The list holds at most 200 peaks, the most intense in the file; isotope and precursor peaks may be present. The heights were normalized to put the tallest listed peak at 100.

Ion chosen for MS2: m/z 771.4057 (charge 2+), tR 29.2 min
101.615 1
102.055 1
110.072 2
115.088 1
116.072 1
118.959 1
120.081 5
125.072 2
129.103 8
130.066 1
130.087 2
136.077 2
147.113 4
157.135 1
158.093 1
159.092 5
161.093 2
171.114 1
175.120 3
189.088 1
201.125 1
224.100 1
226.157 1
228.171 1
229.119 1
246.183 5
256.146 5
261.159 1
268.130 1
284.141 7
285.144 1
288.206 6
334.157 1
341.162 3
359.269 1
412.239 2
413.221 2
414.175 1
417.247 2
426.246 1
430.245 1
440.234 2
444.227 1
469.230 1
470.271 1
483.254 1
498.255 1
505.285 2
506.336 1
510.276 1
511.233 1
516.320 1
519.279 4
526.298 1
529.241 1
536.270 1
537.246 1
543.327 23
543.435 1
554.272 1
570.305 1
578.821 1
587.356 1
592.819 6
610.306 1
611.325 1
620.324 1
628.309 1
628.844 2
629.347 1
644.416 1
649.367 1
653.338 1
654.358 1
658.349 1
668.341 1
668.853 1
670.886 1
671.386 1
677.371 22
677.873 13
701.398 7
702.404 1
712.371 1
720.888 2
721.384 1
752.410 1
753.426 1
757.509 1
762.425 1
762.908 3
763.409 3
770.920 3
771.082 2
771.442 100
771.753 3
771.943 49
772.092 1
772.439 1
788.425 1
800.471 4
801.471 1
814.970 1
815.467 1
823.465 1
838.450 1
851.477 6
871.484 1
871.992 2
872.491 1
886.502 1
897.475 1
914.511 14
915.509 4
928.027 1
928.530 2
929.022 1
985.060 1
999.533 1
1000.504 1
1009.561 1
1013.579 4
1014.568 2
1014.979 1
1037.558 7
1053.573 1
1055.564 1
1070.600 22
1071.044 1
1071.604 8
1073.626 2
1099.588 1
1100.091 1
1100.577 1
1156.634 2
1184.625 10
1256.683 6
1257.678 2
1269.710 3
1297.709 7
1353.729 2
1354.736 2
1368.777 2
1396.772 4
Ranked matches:
1) TSPWGVNVNAVEIR 90%
Modifications: none; Chemical formula: C68H108N20O21; Theoretical neutral mass: 1540.7998 Da; Mass error: -1.9 ppm; Explained intensity: 35%; Bonds covered: 13 of 13; From protein: Erythrocyte band 7 integral membrane protein (DEACI_0899, A0A8S0WHH0); Position in protein: 187-200; Taxon: Acididesulfobacillus acetoxydans; Neutral mass: 1540.797 Da; Stretches of unproven order: none
Labelled peaks: y12²⁺ = 677.371; y10 = 1070.600; y8 = 914.511; y12²⁺+i = 677.873; y10+i = 1071.604; y6 = 701.398; internal PW = 284.141; y11 = 1256.683; y2 = 288.206; immonium W = 159.092; internal PW-CO = 256.146; y7 = 800.471; y9 = 1013.579; y8+i = 915.509; prec-NH3²⁺ = 762.908; y1 = 175.120; internal PWG = 341.162; prec-NH3²⁺+i = 763.409; y3 = 417.247; y12 = 1353.729; y11²⁺ = 628.844; y11+i = 1257.678; internal PWGV = 440.234; y12+i = 1354.736; y13²⁺ = 720.888; a2 = 161.093; y5 = 587.356; y7+i = 801.471; internal VE-CO = 201.125; y12-NH3²⁺ = 668.853; y11²⁺+i = 629.347; b2 = 189.088; b3-H2O = 268.130; y6+i = 702.404; y4 = 516.320; y8-NH3 = 897.475; internal VE = 229.119; y10-NH3 = 1053.573; immonium E = 102.055; internal PWGVN = 554.272; b5 = 529.241; y13-NH3²⁺ = 712.371; internal AV = 171.114; y1-NH3 = 158.093; b6-H2O = 610.306; b6 = 628.309; b5-H2O = 511.233; y13²⁺+i = 721.384; y11-NH3²⁺ = 620.324; internal PW+i = 285.144
Likely also present: LAERPANVWFIVK, 2+, precursor 771.95. Ions: y1 = 147.113; y2 = 246.183; y3 = 359.269; y4 = 506.336; b7 = 752.410; b8 = 851.477; b9 = 1037.558; y9 = 1073.626; b10 = 1184.625; b11 = 1297.709

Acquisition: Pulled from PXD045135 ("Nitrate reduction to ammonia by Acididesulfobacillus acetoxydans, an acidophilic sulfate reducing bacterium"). Sample source (organism): Acididesulfobacillus acetoxydans. Sample details: strain: DSM 29876; material: cells; medium: anoxic basal medium with glycerol and yeast extract; time: mid-exponential phase; treatment: nitrate as electron acceptor (20 mM nitrate). Cleaved with trypsin. Precursors were fragmented using HCD; instrument: Orbitrap Exploris 480.